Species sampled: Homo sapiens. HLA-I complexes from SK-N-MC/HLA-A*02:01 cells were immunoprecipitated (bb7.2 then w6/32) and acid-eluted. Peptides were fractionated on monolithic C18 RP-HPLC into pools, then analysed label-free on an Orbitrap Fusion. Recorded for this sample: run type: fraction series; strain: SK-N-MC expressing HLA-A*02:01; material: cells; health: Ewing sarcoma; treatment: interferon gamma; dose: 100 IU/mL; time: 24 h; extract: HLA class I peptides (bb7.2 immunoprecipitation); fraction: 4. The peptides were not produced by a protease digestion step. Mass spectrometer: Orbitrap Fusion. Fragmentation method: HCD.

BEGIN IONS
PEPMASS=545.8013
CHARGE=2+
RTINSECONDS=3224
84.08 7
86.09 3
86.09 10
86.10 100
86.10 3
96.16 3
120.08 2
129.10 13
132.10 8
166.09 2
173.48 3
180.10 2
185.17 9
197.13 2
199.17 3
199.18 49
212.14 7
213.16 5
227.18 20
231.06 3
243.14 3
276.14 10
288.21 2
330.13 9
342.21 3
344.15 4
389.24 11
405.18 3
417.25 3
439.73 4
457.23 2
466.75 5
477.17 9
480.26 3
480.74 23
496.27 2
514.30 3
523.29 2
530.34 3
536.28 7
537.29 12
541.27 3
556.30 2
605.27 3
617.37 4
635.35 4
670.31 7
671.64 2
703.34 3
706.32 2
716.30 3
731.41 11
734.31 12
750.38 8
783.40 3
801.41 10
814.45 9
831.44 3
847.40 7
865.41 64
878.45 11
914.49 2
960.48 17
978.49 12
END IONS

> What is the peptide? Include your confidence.
VLM(ox)NSLERL 99%

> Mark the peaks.
132.10 y1+, 288.21 y2+, 417.25 y3+, 530.34 y4+, 617.37 y5+, 731.41 y6+, 878.45 y7+, 439.73 y7++, 496.27 y8++, 213.16 b2+, 480.26 b8++, 814.45 y7-CH4SO+, 185.17 a2+, 537.29 prec-NH3++, 86.10 immonium L/I
Likely interfering peptide: IIDDVM(ox)KEL/2 at m/z 546.29, with 227.18 b2+, 342.21 b3+, 389.24 y3+, 457.23 b4+, 536.28 y4+, 556.30 b5+, 635.35 y5+, 703.34 b6+, 750.38 y6+, 831.44 b7+, 865.41 y7+, 960.48 b8+, 978.49 y8+